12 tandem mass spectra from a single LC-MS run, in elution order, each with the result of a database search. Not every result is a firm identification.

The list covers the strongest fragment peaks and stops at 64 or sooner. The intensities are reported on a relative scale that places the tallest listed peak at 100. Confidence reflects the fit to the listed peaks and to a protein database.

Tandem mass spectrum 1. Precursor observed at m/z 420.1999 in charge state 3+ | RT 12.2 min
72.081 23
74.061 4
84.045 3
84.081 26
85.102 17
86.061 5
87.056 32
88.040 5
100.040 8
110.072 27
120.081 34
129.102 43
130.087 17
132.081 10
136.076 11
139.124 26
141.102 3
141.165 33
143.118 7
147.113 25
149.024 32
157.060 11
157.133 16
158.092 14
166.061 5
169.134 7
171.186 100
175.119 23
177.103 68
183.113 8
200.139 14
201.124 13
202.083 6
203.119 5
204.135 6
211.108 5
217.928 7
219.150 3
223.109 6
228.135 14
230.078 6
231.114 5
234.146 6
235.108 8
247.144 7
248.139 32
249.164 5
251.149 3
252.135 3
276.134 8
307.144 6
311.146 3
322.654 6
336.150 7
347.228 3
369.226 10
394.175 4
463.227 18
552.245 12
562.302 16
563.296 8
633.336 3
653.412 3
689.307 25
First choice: (cam)-GDLNIHSASC(cam)K
Posterior probability: 70%
Other possibilities: none in contention
Labelled peaks:
72.081 23 ?
74.061 4 y1^2
84.045 3 ?
84.081 26 immonium K-NH3
85.102 17 ?
86.061 5 ?
87.056 32 a1
88.040 5 immonium D
100.040 8 ?
110.072 27 immonium H
120.081 34 ?
129.102 43 y1-H2O
130.087 17 y1-NH3
132.081 10 ?
136.076 11 ?
139.124 26 ?
141.102 3 ?
141.165 33 ?
143.118 7 ?
147.113 25 y1
149.024 32 ?
157.060 11 ?
157.133 16 ?
158.092 14 ?
166.061 5 ?
169.134 7 ?
171.186 100 ?
175.119 23 ?
177.103 68 ?
183.113 8 ?
200.139 14 ?
201.124 13 ?
202.083 6 a2
203.119 5 ?
204.135 6 ?
211.108 5 ?
217.928 7 ?
219.150 3 ?
223.109 6 ?
228.135 14 ?
230.078 6 b2
231.114 5 ?
234.146 6 ?
235.108 8 ?
247.144 7 ?
248.139 32 ?
249.164 5 ?
251.149 3 ?
252.135 3 ?
276.134 8 ?
307.144 6 y2
311.146 3 ?
322.654 6 ?
336.150 7 y6-H2O^2
347.228 3 ?
369.226 10 ?
394.175 4 y3
463.227 18 ?
552.245 12 y5
562.302 16 ?
563.296 8 ?
633.336 3 ?
653.412 3 ?
689.307 25 y6

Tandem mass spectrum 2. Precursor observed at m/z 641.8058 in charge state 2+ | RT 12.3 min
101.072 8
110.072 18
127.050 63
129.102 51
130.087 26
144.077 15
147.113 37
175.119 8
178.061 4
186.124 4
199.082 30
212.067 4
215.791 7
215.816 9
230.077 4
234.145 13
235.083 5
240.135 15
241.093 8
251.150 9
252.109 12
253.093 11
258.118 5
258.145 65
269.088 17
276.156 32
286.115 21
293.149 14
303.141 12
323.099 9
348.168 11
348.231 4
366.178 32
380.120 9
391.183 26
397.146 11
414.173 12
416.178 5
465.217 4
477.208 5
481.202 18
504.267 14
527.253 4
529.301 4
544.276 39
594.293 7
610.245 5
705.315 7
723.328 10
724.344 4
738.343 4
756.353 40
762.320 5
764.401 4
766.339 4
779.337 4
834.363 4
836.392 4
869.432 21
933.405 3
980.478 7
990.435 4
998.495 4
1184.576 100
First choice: (cam)-NNQIDHIDEK
Posterior probability: 70%
Other possibilities: none in contention
Labelled peaks:
101.072 8 immonium Q
110.072 18 immonium H
127.050 63 ?
129.102 51 y1-H2O
130.087 26 y1-NH3
144.077 15 a1
147.113 37 y1
175.119 8 ?
178.061 4 ?
186.124 4 ?
199.082 30 ?
212.067 4 ?
215.791 7 ?
215.816 9 ?
230.077 4 ?
234.145 13 ?
235.083 5 ?
240.135 15 ?
241.093 8 ?
251.150 9 ?
252.109 12 ?
253.093 11 ?
258.118 5 a2
258.145 65 y2-H2O
269.088 17 b2-NH3
276.156 32 y2
286.115 21 b2
293.149 14 ?
303.141 12 ?
323.099 9 ?
348.168 11 ?
348.231 4 ?
366.178 32 int IDH
380.120 9 ?
391.183 26 y3
397.146 11 b3-NH3
414.173 12 b3
416.178 5 ?
465.217 4 ?
477.208 5 ?
481.202 18 int DHID
504.267 14 y4
527.253 4 b4
529.301 4 ?
544.276 39 ?
594.293 7 ?
610.245 5 ?
705.315 7 ?
723.328 10 ?
724.344 4 ?
738.343 4 y6-H2O
756.353 40 y6
762.320 5 b6-NH3
764.401 4 ?
766.339 4 ?
779.337 4 b6
834.363 4 ?
836.392 4 ?
869.432 21 y7
933.405 3 ?
980.478 7 y8-NH3
990.435 4 b8-NH3
998.495 4 ?
1184.576 100 ?

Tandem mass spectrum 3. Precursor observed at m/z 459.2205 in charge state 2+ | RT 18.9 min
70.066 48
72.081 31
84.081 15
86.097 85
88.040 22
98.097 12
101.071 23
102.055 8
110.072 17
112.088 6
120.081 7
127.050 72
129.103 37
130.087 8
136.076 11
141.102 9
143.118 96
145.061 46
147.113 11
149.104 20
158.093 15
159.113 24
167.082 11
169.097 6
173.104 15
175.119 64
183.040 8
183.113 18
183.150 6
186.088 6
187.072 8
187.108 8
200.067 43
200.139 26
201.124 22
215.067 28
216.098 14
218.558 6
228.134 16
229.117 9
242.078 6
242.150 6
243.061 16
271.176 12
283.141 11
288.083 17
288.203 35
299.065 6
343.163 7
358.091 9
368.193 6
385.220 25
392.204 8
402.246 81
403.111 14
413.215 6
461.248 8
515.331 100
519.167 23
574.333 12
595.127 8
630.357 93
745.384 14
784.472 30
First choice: (cam)-DDDLNLR
Posterior probability: 90%
Other possibilities: none in contention
Modified residues: carbamidomethylation on the N-terminus | Monoisotopic mass: 916.4250 Da | Share of listed intensity explained: 48% | Protein match: Collagen alpha-2(VI) chain (Col6a2, Q02788)
Labelled peaks:
70.066 48 ?
72.081 31 ?
84.081 15 ?
86.097 85 immonium L/I
88.040 22 immonium D
98.097 12 ?
101.071 23 ?
102.055 8 ?
110.072 17 ?
112.088 6 immonium R-NH3
120.081 7 ?
127.050 72 ?
129.103 37 ?
130.087 8 ?
136.076 11 ?
141.102 9 ?
143.118 96 ?
145.061 46 a1
147.113 11 ?
149.104 20 ?
158.093 15 y1-NH3
159.113 24 ?
167.082 11 ?
169.097 6 ?
173.104 15 ?
175.119 64 y1
183.040 8 ?
183.113 18 ?
183.150 6 ?
186.088 6 ?
187.072 8 ?
187.108 8 ?
200.067 43 ?
200.139 26 int LN-CO
201.124 22 int DL-CO
215.067 28 ?
216.098 14 ?
218.558 6 ?
228.134 16 int LN
229.117 9 int DL
242.078 6 ?
242.150 6 ?
243.061 16 ?
271.176 12 y2-NH3
283.141 11 ?
288.083 17 b2
288.203 35 y2
299.065 6 ?
343.163 7 int DLN
358.091 9 ?
368.193 6 ?
385.220 25 y3-NH3
392.204 8 ?
402.246 81 y3
403.111 14 b3
413.215 6 ?
461.248 8 ?
515.331 100 y4
519.167 23 ?
574.333 12 ?
595.127 8 ?
630.357 93 y5
745.384 14 y6
784.472 30 ?

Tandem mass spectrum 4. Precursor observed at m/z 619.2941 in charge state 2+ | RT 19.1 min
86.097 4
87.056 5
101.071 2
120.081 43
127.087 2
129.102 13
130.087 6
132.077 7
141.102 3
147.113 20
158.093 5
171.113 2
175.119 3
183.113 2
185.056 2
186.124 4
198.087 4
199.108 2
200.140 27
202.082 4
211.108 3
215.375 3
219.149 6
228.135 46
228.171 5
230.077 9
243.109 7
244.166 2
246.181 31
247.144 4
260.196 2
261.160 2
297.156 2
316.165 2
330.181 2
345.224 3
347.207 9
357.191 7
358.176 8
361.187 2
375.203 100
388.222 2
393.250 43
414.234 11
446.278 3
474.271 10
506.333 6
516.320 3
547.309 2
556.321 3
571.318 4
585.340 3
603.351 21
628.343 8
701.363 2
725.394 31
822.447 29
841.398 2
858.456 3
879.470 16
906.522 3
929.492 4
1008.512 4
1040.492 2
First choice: (cam)-GDEGPPGPEGLR
Posterior probability: 70%
Other possibilities: none in contention
Labelled peaks:
86.097 4 immonium L/I
87.056 5 a1
101.071 2 ?
120.081 43 ?
127.087 2 ?
129.102 13 ?
130.087 6 ?
132.077 7 ?
141.102 3 ?
147.113 20 ?
158.093 5 y1-NH3
171.113 2 ?
175.119 3 y1
183.113 2 ?
185.056 2 ?
186.124 4 ?
198.087 4 ?
199.108 2 ?
200.140 27 ?
202.082 4 a2
211.108 3 ?
215.375 3 ?
219.149 6 ?
228.135 46 ?
228.171 5 ?
230.077 9 b2
243.109 7 ?
244.166 2 ?
246.181 31 ?
247.144 4 ?
260.196 2 ?
261.160 2 ?
297.156 2 ?
316.165 2 ?
330.181 2 ?
345.224 3 y3
347.207 9 ?
357.191 7 ?
358.176 8 ?
361.187 2 ?
375.203 100 ?
388.222 2 ?
393.250 43 ?
414.234 11 ?
446.278 3 ?
474.271 10 y4
506.333 6 ?
516.320 3 ?
547.309 2 ?
556.321 3 ?
571.318 4 y5
585.340 3 ?
603.351 21 ?
628.343 8 y6
701.363 2 ?
725.394 31 y7
822.447 29 y8
841.398 2 ?
858.456 3 ?
879.470 16 y9
906.522 3 ?
929.492 4 ?
1008.512 4 y10
1040.492 2 ?

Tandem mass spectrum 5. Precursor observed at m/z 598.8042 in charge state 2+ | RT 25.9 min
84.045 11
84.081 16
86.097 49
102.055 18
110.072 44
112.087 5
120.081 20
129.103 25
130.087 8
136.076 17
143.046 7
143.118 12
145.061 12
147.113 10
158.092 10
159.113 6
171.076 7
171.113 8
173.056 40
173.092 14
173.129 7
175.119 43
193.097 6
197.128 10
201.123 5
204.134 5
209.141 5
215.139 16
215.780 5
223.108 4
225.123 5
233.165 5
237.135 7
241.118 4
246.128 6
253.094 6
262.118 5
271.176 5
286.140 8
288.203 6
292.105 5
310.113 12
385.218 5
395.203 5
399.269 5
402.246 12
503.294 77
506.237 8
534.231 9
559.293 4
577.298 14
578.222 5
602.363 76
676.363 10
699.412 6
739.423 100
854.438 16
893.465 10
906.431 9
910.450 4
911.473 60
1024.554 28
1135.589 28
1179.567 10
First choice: (carb)-ELGDHVTNLR
Posterior probability: 90%
Other possibilities: none in contention
Modified residues: carbamylation on the N-terminus | Monoisotopic mass: 1195.5945 Da | Share of listed intensity explained: 67% | Protein match: Ferritin heavy chain (Fth1, P09528)
Labelled peaks:
84.045 11 immonium E-H2O
84.081 16 ?
86.097 49 immonium L/I
102.055 18 immonium E
110.072 44 immonium H
112.087 5 immonium R-NH3
120.081 20 ?
129.103 25 ?
130.087 8 ?
136.076 17 ?
143.046 7 ?
143.118 12 int LG-CO
145.061 12 a1
147.113 10 ?
158.092 10 y1-NH3
159.113 6 ?
171.076 7 ?
171.113 8 int LG
173.056 40 b1
173.092 14 ?
173.129 7 int VT-CO
175.119 43 y1
193.097 6 ?
197.128 10 ?
201.123 5 int VT
204.134 5 ?
209.141 5 int HV-CO
215.139 16 ?
215.780 5 ?
223.108 4 ?
225.123 5 ?
233.165 5 ?
237.135 7 int HV
241.118 4 ?
246.128 6 ?
253.094 6 int DH
262.118 5 ?
271.176 5 y2-NH3
286.140 8 b2
288.203 6 y2
292.105 5 ?
310.113 12 int GDH
385.218 5 y3-NH3
395.203 5 ?
399.269 5 ?
402.246 12 y3
503.294 77 y4
506.237 8 ?
534.231 9 ?
559.293 4 ?
577.298 14 ?
578.222 5 ?
602.363 76 y5
676.363 10 ?
699.412 6 ?
739.423 100 y6
854.438 16 ?
893.465 10 y8-H2O
906.431 9 ?
910.450 4 ?
911.473 60 y8
1024.554 28 y9
1135.589 28 ?
1179.567 10 ?

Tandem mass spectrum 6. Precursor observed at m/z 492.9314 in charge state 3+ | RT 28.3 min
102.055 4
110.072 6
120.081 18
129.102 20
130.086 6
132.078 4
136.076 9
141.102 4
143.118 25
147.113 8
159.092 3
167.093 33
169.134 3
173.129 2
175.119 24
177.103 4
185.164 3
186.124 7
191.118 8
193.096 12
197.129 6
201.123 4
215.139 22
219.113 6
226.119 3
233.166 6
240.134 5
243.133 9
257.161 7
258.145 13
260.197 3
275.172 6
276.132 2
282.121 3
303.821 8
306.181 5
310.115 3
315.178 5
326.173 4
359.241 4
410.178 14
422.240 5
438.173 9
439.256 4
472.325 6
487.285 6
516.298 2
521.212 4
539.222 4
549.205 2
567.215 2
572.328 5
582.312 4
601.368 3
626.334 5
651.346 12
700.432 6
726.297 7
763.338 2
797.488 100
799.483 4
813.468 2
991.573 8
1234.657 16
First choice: LEAGDH(cam)PVELLAR
Posterior probability: 75%
Other possibilities: none in contention
Labelled peaks:
102.055 4 immonium E
110.072 6 immonium H
120.081 18 ?
129.102 20 ?
130.086 6 ?
132.078 4 ?
136.076 9 ?
141.102 4 ?
143.118 25 ?
147.113 8 ?
159.092 3 ?
167.093 33 ?
169.134 3 ?
173.129 2 ?
175.119 24 y1
177.103 4 ?
185.164 3 ?
186.124 7 ?
191.118 8 ?
193.096 12 ?
197.129 6 ?
201.123 4 ?
215.139 22 a2
219.113 6 ?
226.119 3 ?
233.166 6 ?
240.134 5 ?
243.133 9 b2
257.161 7 ?
258.145 13 ?
260.197 3 ?
275.172 6 ?
276.132 2 ?
282.121 3 ?
303.821 8 ?
306.181 5 ?
310.115 3 ?
315.178 5 ?
326.173 4 int PVE
359.241 4 y3
410.178 14 ?
422.240 5 ?
438.173 9 int AGDH(cam)
439.256 4 int PVEL
472.325 6 y4
487.285 6 y8-H2O^2
516.298 2 ?
521.212 4 ?
539.222 4 ?
549.205 2 ?
567.215 2 ?
572.328 5 ?
582.312 4 y10^2
601.368 3 y5
626.334 5 ?
651.346 12 ?
700.432 6 y6
726.297 7 ?
763.338 2 ?
797.488 100 y7
799.483 4 ?
813.468 2 ?
991.573 8 y8
1234.657 16 y11

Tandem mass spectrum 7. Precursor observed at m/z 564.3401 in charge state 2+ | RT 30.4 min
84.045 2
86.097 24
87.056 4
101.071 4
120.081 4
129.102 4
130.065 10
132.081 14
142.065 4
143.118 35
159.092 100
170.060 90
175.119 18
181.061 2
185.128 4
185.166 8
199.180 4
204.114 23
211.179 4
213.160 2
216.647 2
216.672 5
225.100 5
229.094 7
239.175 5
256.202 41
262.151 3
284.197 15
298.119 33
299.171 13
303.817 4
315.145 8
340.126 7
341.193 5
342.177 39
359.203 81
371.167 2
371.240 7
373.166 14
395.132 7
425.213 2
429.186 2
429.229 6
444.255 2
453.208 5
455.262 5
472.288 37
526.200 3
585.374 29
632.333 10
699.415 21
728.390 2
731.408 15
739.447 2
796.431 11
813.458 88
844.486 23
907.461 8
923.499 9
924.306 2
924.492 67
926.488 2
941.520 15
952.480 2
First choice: (cam)-LLIVSTPTAR
Posterior probability: 35%
Other possibilities: none in contention
Labelled peaks:
84.045 2 ?
86.097 24 immonium L/I
87.056 4 ?
101.071 4 ?
120.081 4 ?
129.102 4 ?
130.065 10 ?
132.081 14 ?
142.065 4 ?
143.118 35 a1
159.092 100 ?
170.060 90 ?
175.119 18 y1
181.061 2 ?
185.128 4 ?
185.166 8 ?
199.180 4 ?
204.114 23 ?
211.179 4 ?
213.160 2 ?
216.647 2 ?
216.672 5 ?
225.100 5 ?
229.094 7 ?
239.175 5 ?
256.202 41 a2
262.151 3 ?
284.197 15 b2
298.119 33 ?
299.171 13 ?
303.817 4 ?
315.145 8 ?
340.126 7 ?
341.193 5 ?
342.177 39 ?
359.203 81 ?
371.167 2 ?
371.240 7 ?
373.166 14 ?
395.132 7 ?
425.213 2 ?
429.186 2 ?
429.229 6 ?
444.255 2 y4
453.208 5 ?
455.262 5 ?
472.288 37 ?
526.200 3 ?
585.374 29 ?
632.333 10 y6
699.415 21 ?
728.390 2 ?
731.408 15 y7
739.447 2 ?
796.431 11 ?
813.458 88 ?
844.486 23 y8
907.461 8 ?
923.499 9 ?
924.306 2 ?
924.492 67 ?
926.488 2 ?
941.520 15 ?
952.480 2 ?

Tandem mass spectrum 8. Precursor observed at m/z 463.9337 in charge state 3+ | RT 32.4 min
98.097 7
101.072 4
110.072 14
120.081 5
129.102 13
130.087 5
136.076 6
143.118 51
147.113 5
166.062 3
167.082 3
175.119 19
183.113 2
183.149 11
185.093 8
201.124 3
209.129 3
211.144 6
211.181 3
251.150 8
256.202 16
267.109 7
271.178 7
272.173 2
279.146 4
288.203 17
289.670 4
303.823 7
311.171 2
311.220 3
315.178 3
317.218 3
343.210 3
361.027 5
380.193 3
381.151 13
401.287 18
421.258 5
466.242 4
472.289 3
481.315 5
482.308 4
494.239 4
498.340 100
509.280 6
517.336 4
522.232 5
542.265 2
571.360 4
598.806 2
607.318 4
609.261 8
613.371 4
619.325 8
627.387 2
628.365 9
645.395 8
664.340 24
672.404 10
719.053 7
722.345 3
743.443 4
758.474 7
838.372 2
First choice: (cam)-IIHEGGIDPILR
Posterior probability: 65%
Other possibilities: IIH(cam)EGGIDPILR - 5%
Labelled peaks for the first candidate:
98.097 7 ?
101.072 4 ?
110.072 14 immonium H
120.081 5 ?
129.102 13 ?
130.087 5 ?
136.076 6 ?
143.118 51 a1
147.113 5 ?
166.062 3 ?
167.082 3 ?
175.119 19 y1
183.113 2 ?
183.149 11 int PI-CO
185.093 8 ?
201.124 3 ?
209.129 3 ?
211.144 6 int PI
211.181 3 ?
251.150 8 int IH
256.202 16 a2
267.109 7 int HE
271.178 7 y2-NH3
272.173 2 ?
279.146 4 ?
288.203 17 y2
289.670 4 ?
303.823 7 ?
311.171 2 ?
311.220 3 ?
315.178 3 ?
317.218 3 ?
343.210 3 ?
361.027 5 ?
380.193 3 int IHE
381.151 13 int HEGG
401.287 18 y3
421.258 5 b3
466.242 4 ?
472.289 3 ?
481.315 5 y4-NH3
482.308 4 ?
494.239 4 ?
498.340 100 y4
509.280 6 ?
517.336 4 ?
522.232 5 ?
542.265 2 ?
571.360 4 ?
598.806 2 ?
607.318 4 b5
609.261 8 ?
613.371 4 y5
619.325 8 ?
627.387 2 ?
628.365 9 ?
645.395 8 ?
664.340 24 b6
672.404 10 ?
719.053 7 ?
722.345 3 ?
743.443 4 ?
758.474 7 ?
838.372 2 ?

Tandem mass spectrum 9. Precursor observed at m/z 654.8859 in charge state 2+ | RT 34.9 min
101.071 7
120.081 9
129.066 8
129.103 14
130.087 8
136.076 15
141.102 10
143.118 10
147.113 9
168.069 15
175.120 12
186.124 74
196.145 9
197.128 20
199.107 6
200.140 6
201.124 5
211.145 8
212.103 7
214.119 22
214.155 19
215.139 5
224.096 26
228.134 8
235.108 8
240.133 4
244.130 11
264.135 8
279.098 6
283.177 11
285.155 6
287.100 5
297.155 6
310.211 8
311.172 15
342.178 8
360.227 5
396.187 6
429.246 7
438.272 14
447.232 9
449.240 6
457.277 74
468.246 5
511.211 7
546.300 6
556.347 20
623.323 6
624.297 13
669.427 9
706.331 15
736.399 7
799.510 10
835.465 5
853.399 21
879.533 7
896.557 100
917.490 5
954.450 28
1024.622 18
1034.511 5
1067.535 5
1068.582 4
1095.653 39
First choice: (cam)-GVAGAPPTVTLLR
Posterior probability: 65%
Other possibilities: none in contention
Labelled peaks:
101.071 7 ?
120.081 9 ?
129.066 8 ?
129.103 14 ?
130.087 8 ?
136.076 15 ?
141.102 10 ?
143.118 10 ?
147.113 9 ?
168.069 15 ?
175.120 12 y1
186.124 74 a2
196.145 9 ?
197.128 20 ?
199.107 6 ?
200.140 6 ?
201.124 5 ?
211.145 8 ?
212.103 7 ?
214.119 22 b2
214.155 19 ?
215.139 5 ?
224.096 26 ?
228.134 8 int VAG
235.108 8 ?
240.133 4 ?
244.130 11 ?
264.135 8 ?
279.098 6 ?
283.177 11 ?
285.155 6 b3
287.100 5 ?
297.155 6 int AGAP
310.211 8 ?
311.172 15 ?
342.178 8 b4
360.227 5 ?
396.187 6 ?
429.246 7 ?
438.272 14 ?
447.232 9 ?
449.240 6 ?
457.277 74 ?
468.246 5 ?
511.211 7 ?
546.300 6 ?
556.347 20 ?
623.323 6 ?
624.297 13 ?
669.427 9 ?
706.331 15 ?
736.399 7 ?
799.510 10 y7
835.465 5 ?
853.399 21 ?
879.533 7 y8-NH3
896.557 100 y8
917.490 5 ?
954.450 28 ?
1024.622 18 y10
1034.511 5 ?
1067.535 5 ?
1068.582 4 ?
1095.653 39 y11

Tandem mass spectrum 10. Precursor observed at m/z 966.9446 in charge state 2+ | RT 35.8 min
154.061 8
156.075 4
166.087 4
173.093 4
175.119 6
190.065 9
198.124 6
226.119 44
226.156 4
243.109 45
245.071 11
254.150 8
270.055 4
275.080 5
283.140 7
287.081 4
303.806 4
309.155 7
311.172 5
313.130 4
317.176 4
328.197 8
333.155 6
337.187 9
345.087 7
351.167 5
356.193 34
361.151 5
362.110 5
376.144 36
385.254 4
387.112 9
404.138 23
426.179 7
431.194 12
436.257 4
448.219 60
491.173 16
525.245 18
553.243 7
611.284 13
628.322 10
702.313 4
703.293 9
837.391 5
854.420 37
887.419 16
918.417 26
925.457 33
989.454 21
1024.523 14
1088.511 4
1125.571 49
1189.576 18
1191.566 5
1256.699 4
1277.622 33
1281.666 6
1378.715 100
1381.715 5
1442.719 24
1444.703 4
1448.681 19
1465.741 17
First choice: (cam)-C(cam)WSPGVTVAPEM(ox)C(cam)PIR
Posterior probability: 65%
Other possibilities: (cam)-C(cam)WSPGVTVAP(ox)EMC(cam)PIR - 10%
Labelled peaks for the first candidate:
154.061 8 ?
156.075 4 ?
166.087 4 ?
173.093 4 ?
175.119 6 y1
190.065 9 a1
198.124 6 ?
226.119 44 ?
226.156 4 ?
243.109 45 ?
245.071 11 ?
254.150 8 ?
270.055 4 ?
275.080 5 ?
283.140 7 ?
287.081 4 ?
303.806 4 ?
309.155 7 ?
311.172 5 ?
313.130 4 ?
317.176 4 ?
328.197 8 ?
333.155 6 ?
337.187 9 ?
345.087 7 ?
351.167 5 ?
356.193 34 ?
361.151 5 ?
362.110 5 ?
376.144 36 a2
385.254 4 y3
387.112 9 ?
404.138 23 b2
426.179 7 ?
431.194 12 ?
436.257 4 ?
448.219 60 ?
491.173 16 b3
525.245 18 ?
553.243 7 ?
611.284 13 ?
628.322 10 y5-CH4SO
702.313 4 ?
703.293 9 ?
837.391 5 ?
854.420 37 y7-CH4SO
887.419 16 ?
918.417 26 y7
925.457 33 y8-CH4SO
989.454 21 y8
1024.523 14 y9-CH4SO
1088.511 4 y9
1125.571 49 y10-CH4SO
1189.576 18 y10
1191.566 5 ?
1256.699 4 ?
1277.622 33 ?
1281.666 6 y12-CH4SO
1378.715 100 y13-CH4SO
1381.715 5 ?
1442.719 24 y13
1444.703 4 ?
1448.681 19 ?
1465.741 17 y14-CH4SO

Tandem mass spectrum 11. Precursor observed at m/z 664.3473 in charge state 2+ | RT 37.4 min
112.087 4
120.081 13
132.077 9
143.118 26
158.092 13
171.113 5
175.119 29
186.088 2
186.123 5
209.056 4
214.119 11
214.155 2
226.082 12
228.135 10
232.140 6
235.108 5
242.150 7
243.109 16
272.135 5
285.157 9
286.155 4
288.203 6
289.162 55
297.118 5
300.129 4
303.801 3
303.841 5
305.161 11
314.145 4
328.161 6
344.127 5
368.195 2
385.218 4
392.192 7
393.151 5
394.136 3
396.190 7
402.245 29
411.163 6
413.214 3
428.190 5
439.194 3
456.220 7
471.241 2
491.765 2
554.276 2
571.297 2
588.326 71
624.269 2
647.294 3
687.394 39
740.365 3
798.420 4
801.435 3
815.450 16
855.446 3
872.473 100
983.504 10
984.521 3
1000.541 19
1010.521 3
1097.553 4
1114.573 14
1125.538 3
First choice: (carb)-GINQGQVWIGGR
Posterior probability: 85%
Other possibilities: none in contention
Modified residues: carbamylation on the N-terminus | Monoisotopic mass: 1326.6793 Da | Share of listed intensity explained: 80% | Protein match: Bone marrow proteoglycan (Prg2, Q61878)
Labelled peaks:
112.087 4 immonium R-NH3
120.081 13 ?
132.077 9 ?
143.118 26 int IG-CO
158.092 13 y1-NH3
171.113 5 int IG
175.119 29 y1
186.088 2 int QG
186.123 5 a2
209.056 4 ?
214.119 11 b2
214.155 2 ?
226.082 12 ?
228.135 10 int IN
232.140 6 y2
235.108 5 ?
242.150 7 ?
243.109 16 int NQ
272.135 5 y3-NH3
285.157 9 int GQV
286.155 4 int VW
288.203 6 ?
289.162 55 y3
297.118 5 ?
300.129 4 int NQG
303.801 3 ?
303.841 5 ?
305.161 11 ?
314.145 4 int QGQ
328.161 6 b3
344.127 5 ?
368.195 2 ?
385.218 4 y4-NH3
392.192 7 ?
393.151 5 ?
394.136 3 ?
396.190 7 ?
402.245 29 y4
411.163 6 ?
413.214 3 int INQG
428.190 5 int NQGQ
439.194 3 b4-NH3
456.220 7 b4
471.241 2 ?
491.765 2 ?
554.276 2 ?
571.297 2 y5-NH3
588.326 71 y5
624.269 2 b6-NH3
647.294 3 ?
687.394 39 y6
740.365 3 b7
798.420 4 y7-NH3
801.435 3 ?
815.450 16 y7
855.446 3 y8-NH3
872.473 100 y8
983.504 10 y9-NH3
984.521 3 ?
1000.541 19 y9
1010.521 3 ?
1097.553 4 y10-NH3
1114.573 14 y10
1125.538 3 ?

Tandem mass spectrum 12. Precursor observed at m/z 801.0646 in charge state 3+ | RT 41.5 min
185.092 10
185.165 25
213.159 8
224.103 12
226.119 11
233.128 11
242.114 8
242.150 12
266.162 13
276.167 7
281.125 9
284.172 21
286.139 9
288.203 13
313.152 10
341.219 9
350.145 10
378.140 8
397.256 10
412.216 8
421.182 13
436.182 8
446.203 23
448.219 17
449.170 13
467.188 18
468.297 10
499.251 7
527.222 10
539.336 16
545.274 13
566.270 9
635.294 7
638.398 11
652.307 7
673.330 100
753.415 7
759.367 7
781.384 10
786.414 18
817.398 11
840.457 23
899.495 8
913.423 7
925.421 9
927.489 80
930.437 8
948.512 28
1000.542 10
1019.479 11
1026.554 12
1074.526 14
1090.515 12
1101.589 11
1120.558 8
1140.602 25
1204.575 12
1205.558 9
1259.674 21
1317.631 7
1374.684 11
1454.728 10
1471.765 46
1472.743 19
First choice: (cam)-GGPGSAVSPYPSFNVSSDVAALHK
Posterior probability: 65%
Other possibilities: none in contention
Labelled peaks:
185.092 10 ?
185.165 25 ?
213.159 8 ?
224.103 12 int PGS-H2O
226.119 11 ?
233.128 11 ?
242.114 8 int PGS
242.150 12 int VAA
266.162 13 y2-H2O
276.167 7 ?
281.125 9 ?
284.172 21 y2
286.139 9 int DVA
288.203 13 ?
313.152 10 int PGSA
341.219 9 ?
350.145 10 ?
378.140 8 ?
397.256 10 y3
412.216 8 y8-NH3^2
421.182 13 ?
436.182 8 ?
446.203 23 int PSFN
448.219 17 int SFNV
449.170 13 ?
467.188 18 ?
468.297 10 y4
499.251 7 int PGSAVS
527.222 10 ?
539.336 16 y5
545.274 13 int PSFNV
566.270 9 ?
635.294 7 ?
638.398 11 y6
652.307 7 b8-H2O
673.330 100 ?
753.415 7 y7
759.367 7 ?
781.384 10 ?
786.414 18 ?
817.398 11 ?
840.457 23 y8
899.495 8 ?
913.423 7 ?
925.421 9 ?
927.489 80 y9
930.437 8 b10
948.512 28 ?
1000.542 10 ?
1019.479 11 ?
1026.554 12 y10
1074.526 14 ?
1090.515 12 ?
1101.589 11 ?
1120.558 8 ?
1140.602 25 y11
1204.575 12 ?
1205.558 9 ?
1259.674 21 ?
1317.631 7 ?
1374.684 11 y13
1454.728 10 y14-NH3
1471.765 46 y14
1472.743 19 ?

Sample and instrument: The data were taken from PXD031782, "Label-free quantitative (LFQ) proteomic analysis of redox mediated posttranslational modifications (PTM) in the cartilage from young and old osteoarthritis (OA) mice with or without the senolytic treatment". Biological source: Mus musculus. The study asks whether intra-articular senolytic treatment (UBX0101, a p53/MDM2 interaction inhibitor) changes oxidative post-translational modifications (advanced glycation and lipoxidation end products) and protein abundance in knee joint cartilage of young and aged mice with surgically induced osteoarthritis. Young (10 week) and aged (19 month) male mice received anterior cruciate ligament transection and then vehicle or UBX0101 injections, and cartilage proteins were analysed by label-free proteomics. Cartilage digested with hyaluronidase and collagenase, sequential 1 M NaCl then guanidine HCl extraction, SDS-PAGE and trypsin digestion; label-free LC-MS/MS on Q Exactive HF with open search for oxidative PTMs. Recorded for this sample: strain: C57BL/6; material: knee joint cartilage; health: osteoarthritis (anterior cruciate ligament transection). Digestion: trypsin. Analysis was carried out on Q Exactive HF.